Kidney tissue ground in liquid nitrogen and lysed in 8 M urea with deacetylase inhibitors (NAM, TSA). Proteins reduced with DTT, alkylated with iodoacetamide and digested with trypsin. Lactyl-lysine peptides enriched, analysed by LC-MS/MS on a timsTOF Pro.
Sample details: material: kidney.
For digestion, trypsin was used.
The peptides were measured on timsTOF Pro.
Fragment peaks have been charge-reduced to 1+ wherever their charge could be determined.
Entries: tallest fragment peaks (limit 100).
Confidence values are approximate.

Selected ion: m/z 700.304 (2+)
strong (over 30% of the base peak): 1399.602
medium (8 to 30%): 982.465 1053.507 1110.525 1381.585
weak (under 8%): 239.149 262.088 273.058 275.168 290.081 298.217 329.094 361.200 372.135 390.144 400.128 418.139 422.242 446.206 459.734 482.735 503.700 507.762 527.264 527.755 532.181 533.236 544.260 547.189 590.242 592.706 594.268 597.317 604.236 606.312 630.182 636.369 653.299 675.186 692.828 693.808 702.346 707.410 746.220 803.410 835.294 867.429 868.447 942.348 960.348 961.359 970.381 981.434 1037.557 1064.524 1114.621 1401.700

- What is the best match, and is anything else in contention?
  EC[Carbamidomethyl]GADC[Carbamidomethyl]AK[hydroxyisobutyryl]FQK
Probability correct: 90%

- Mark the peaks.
  y2 275.168; y3 422.242; y4 636.369; y5 707.410; y6 867.429; y7 982.465; y8 1053.507; y8 2+ 527.264; y9 1110.525; b2 290.081; b4 418.139; y7-H2O 2+ 482.735; b3-H2O 329.094; b4-H2O 400.128; b6-H2O 675.186; b7-H2O 746.220; b8-H2O 960.348; a2 262.088; a4 390.144; parent 1399.602; internal-C[Carbamidomethyl]AK[hydroxyisobutyryl] 446.206

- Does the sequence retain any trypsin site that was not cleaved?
  None present.